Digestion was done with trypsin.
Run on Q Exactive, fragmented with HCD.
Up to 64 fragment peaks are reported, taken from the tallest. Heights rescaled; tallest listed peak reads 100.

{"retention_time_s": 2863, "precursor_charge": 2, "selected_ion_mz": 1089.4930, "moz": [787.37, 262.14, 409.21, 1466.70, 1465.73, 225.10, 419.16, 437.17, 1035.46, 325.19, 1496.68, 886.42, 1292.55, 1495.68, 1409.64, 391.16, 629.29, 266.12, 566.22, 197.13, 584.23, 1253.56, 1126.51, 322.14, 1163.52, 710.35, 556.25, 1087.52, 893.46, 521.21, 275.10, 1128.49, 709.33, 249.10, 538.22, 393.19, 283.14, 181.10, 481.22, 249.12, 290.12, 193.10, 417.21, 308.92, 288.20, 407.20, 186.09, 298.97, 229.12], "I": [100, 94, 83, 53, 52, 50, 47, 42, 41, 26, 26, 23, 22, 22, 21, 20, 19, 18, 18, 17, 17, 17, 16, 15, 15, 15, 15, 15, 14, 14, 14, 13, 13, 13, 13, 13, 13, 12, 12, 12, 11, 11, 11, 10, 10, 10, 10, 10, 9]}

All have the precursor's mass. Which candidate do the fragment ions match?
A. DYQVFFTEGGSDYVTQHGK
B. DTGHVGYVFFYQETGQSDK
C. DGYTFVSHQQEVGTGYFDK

Candidate C.

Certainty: confident, 99%
Annotation:
262.14  y2
409.21  y3
629.29  y5
787.37  y7
886.42  y8
1495.68  y13
437.17  b4
584.23  b5
1035.46  b9
1163.52  b10
1292.55  b11
1126.51  y10-17
419.16  b4-18
566.22  b5-18
225.10  SH internal
229.12  EV internal
249.12  TF internal
266.12  HQ internal
322.14  GYT internal
1496.68  y13 13C